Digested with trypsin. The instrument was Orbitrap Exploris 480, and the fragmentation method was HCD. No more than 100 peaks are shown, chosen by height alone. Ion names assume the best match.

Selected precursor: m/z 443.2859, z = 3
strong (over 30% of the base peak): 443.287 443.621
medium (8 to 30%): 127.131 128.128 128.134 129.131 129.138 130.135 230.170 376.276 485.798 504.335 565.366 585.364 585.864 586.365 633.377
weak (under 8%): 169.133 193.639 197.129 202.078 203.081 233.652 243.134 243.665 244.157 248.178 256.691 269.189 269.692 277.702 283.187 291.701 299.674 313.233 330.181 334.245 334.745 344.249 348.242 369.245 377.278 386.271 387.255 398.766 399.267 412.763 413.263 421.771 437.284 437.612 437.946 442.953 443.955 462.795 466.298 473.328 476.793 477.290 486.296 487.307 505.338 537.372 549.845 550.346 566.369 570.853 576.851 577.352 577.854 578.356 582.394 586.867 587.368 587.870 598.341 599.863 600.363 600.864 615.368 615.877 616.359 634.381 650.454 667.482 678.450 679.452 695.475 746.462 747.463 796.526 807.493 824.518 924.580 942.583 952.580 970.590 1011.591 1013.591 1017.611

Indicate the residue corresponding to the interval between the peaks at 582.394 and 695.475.
Subtraction gives 113.081, which matches the residue mass of leucine or isoleucine (L/I) (113.084).

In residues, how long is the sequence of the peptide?
The peptide is 7 residues long.

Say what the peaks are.
reporter (127.131) | reporter (128.128) | reporter (128.134) | reporter (129.131) | reporter (129.138) | reporter (130.135) | internal PV-CO (169.133) | b_1++ (193.639) | internal PV (197.129) | tag ion (230.170) | b_2-NH3++ (233.652) | internal LE (243.134) | y_2-NH3++ (244.157) | b_3-NH3++ (283.187) | b_3++ (291.701) | b_4++ (348.242) | y_1 (376.276) | y_1 13C (377.278) | b_1 (386.271) | b_5++ (412.763) | b_5++ 13C (413.263) | parent-H2O+++ (437.284) | parent-NH3+++ (437.612) | parent-NH3+++ 13C (437.946) | parent+++ (443.287) | parent+++ 13C (443.621) | parent+++ 13C2 (443.955) | b_2-NH3 (466.298) | b_6++ (476.793) | b_6++ 13C (477.290) | y_2-NH3 (487.307) | y_2 (504.335) | y_2 13C (505.338) | b_3-NH3 (565.366) | b_3-NH3 13C (566.369) | b_3 (582.394) | y_3-H2O (615.368) | y_3 (633.377) | y_3 13C (634.381) | a_4 (667.482) | b_4-NH3 (678.450) | b_4-NH3 13C (679.452) | b_4 (695.475) | y_4 (746.462) | y_4 13C (747.463) | a_5 (796.526) | b_5-NH3 (807.493) | b_5 (824.518) | y_6-H2O (924.580) | y_6 (942.583) | b_6 (952.580)

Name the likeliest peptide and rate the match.
[TMT6plex]-RPVLEQK[TMT6plex]
How sure: high, 95%

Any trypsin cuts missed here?
Zero.

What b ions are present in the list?
b1, b3, b4, b5 and b6.